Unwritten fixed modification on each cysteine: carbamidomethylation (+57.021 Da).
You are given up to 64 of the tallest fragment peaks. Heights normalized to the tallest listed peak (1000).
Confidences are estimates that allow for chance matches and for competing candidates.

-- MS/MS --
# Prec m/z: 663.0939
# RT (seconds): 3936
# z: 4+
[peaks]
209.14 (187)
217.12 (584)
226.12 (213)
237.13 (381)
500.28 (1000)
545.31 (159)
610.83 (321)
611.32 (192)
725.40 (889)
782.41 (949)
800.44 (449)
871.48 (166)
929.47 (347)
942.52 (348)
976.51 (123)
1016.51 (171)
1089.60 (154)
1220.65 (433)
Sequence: HVNINRIEIMPTSQSFGPQPVER
Confidence: fairly confident, 90%
Monoisotopic mass: 2648.3493 Da | Backbone bonds with an ion: 7 of 22 | Protein match: SDR family oxidoreductase (IGS65_003040, A0AAX1K411)
Peaks accounted for:
500.28: y4
782.41: y7
725.40: y6
1220.65: b10
237.13: b2
610.83: b10++
226.12: int. PQ
611.32: y5-NH3
209.14: a2
1016.51: y9
545.31: b9++
1089.60: b9

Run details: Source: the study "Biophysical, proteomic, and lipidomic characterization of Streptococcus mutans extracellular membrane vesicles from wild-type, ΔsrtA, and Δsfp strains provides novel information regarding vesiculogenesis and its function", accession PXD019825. Sample species: Streptococcus mutans serotype C. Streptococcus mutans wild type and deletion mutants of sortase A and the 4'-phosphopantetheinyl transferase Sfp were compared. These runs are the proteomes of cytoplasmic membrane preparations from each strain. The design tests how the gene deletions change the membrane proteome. Sample details: material: cytoplasmic membrane; medium: Terleckyj defined medium; genotype: sfp deletion. Digestion: trypsin. The mass spectrometer used for acquisition was Q Exactive HF.